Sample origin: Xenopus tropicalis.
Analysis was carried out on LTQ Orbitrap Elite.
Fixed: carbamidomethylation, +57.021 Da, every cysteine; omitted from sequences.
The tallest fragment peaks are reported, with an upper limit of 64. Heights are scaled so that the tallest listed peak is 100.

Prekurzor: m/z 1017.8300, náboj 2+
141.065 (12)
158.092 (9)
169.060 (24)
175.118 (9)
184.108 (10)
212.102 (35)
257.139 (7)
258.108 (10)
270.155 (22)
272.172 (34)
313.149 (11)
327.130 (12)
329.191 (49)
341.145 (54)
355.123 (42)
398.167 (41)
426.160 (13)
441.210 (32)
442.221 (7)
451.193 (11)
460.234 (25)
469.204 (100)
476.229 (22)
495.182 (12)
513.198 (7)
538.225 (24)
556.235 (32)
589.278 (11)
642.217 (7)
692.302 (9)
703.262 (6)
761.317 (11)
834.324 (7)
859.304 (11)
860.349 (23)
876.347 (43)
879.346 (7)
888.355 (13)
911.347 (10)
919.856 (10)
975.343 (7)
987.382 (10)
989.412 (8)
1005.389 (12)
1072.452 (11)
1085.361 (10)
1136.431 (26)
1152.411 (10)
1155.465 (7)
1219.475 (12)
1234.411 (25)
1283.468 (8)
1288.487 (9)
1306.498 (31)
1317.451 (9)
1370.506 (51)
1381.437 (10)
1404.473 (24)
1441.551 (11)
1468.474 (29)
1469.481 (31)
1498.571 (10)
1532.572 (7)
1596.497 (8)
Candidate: AS[Phospho]AEGASM[Oxidation]MEDS[Phospho]SEM[Oxidation]GPR
Chance of being right: 95%
Molecular formula: C70H117N21O39P2S3; Monoisotopic mass: 2033.6455 Da; Precursor error: -0.0 ppm; Share of listed intensity explained: 62%; Measured neutral mass: 2033.645 Da
Peak assignments: 141.065 b2-H3PO4, 158.092 y1-NH3, 175.118 y1, 212.102 b3-H3PO4, 258.108 int. AEG, 272.172 y2, 329.191 y3, 341.145 b4-H3PO4, 398.167 b5-H3PO4, 469.204 b6-H3PO4, 476.229 y4, 556.235 b7-H3PO4, 692.302 y6, 703.262 b8-H3PO4, 761.317 y7-H3PO4, 834.324 b9-H3PO4, 859.304 y7, 876.347 y8-H3PO4, 1005.389 y9-H3PO4, 1085.361 y9-H2O, 1136.431 y10-H3PO4, 1234.411 y10, 1283.468 y11-H3PO4, 1317.451 y11-CH4SO, 1370.506 y12-H3PO4, 1381.437 y11, 1404.473 y12-CH4SO, 1441.551 y13-H3PO4, 1468.474 y12, 1469.481 y12 isotope, 1498.571 y14-H3PO4